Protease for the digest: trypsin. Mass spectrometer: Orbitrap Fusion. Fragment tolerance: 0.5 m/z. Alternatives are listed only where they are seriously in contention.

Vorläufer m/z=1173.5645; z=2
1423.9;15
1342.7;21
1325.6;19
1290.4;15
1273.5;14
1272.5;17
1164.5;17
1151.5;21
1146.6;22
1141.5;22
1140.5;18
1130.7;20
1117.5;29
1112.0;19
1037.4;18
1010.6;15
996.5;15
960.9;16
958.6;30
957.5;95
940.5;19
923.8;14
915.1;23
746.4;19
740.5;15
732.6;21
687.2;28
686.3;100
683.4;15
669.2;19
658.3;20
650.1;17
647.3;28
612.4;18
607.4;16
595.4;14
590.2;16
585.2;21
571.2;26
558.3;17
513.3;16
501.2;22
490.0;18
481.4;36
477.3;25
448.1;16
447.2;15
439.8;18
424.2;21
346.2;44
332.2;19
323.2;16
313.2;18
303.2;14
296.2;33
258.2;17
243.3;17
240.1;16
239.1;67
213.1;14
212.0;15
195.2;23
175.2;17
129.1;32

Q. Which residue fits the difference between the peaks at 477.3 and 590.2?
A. Delta = 112.9; match: leucine or isoleucine (L/I) (residue mass 113.1).

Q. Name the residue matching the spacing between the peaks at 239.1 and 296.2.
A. Difference 57.1, in line with glycine (G) (residue mass 57.0).

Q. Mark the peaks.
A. b6 686.3, y9 957.5, b2 239.1, y3 346.2, b3 296.2, y1-H2O 129.1, y9 M+1 958.6, b6 M+1 687.2, y6 647.3, b5 571.2, y4 477.3, b4 424.2, a6 658.3, y9-NH3 940.5, y7 746.4, b6-NH3 669.2, y2-NH3 258.2, precursor-H2O++ 1164.5, b12-H2O 1272.5, y5 590.2, b12 1290.4, b11++ 595.4

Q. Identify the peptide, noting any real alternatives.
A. THGQFDPTTM[+15.9949]GTVPNVGLMAQK [very high]

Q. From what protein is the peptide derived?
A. Isocitrate dehydrogenase [NADP] (MSMEG_1654, A0QSZ3), residues 397 to 418.

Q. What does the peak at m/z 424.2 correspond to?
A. The peak at m/z 424.2 is the ion b4, which here means the first 4 residues (THGQ), charge 1+.